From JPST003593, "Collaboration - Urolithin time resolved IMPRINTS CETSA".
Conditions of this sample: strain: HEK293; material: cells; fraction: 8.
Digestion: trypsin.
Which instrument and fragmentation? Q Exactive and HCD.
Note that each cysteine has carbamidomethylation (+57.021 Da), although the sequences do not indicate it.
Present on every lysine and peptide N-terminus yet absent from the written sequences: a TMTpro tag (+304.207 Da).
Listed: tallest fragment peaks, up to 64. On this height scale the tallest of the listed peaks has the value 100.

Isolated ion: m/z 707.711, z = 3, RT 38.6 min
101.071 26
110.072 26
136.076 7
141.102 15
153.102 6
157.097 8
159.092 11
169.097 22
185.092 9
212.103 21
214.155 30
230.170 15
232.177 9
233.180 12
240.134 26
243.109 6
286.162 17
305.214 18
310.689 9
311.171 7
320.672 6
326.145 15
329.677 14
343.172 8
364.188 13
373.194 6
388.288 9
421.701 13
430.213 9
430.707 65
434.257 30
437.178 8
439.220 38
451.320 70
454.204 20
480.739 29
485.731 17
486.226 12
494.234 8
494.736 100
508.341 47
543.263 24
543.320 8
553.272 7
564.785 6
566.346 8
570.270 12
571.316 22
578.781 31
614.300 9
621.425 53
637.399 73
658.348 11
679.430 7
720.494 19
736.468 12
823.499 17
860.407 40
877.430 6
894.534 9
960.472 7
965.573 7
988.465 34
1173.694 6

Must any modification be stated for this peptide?
None.

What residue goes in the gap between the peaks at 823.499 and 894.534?
Difference 71.035, in line with alanine (A) (residue mass 71.037).

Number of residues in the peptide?
14 amino acid residues.

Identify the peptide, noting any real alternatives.
  EHSSDQPAAASVWK: 99%

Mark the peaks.
451.320: y1
637.399: y2
736.468: y3
823.499: y4
894.534: y5
965.573: y6
434.257: b1
571.316: b2
286.162: b2++
658.348: b3
329.677: b3++
373.194: b4++
860.407: b5
430.707: b5++
988.465: b6
494.736: b6++
543.263: b7++
578.781: b8++
614.300: b9++
310.689: y2-NH3++
320.672: b3-H2O++
364.188: b4-H2O++
421.701: b5-H2O++
485.731: b6-H2O++
486.226: b6-NH3++
570.270: b8-NH3++
543.320: a2
960.472: a6
141.102: PA-CO internal
169.097: PA internal
240.134: PAA internal
311.171: PAAA internal
101.071: Imm-Q
110.072: Imm-H
159.092: Imm-W
305.214: whole tag

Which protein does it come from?
E3 ubiquitin-protein transferase MAEA (MAEA, Q7L5Y9), residues 108 to 121.

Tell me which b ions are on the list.
b1, b2, b3, b4, b5, b6, b7, b8 and b9.

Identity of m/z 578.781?
The annotation at m/z 578.781 is b8++, which stands for the first 8 residues (EHSSDQPA), charge 2+.

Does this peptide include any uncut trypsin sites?
None.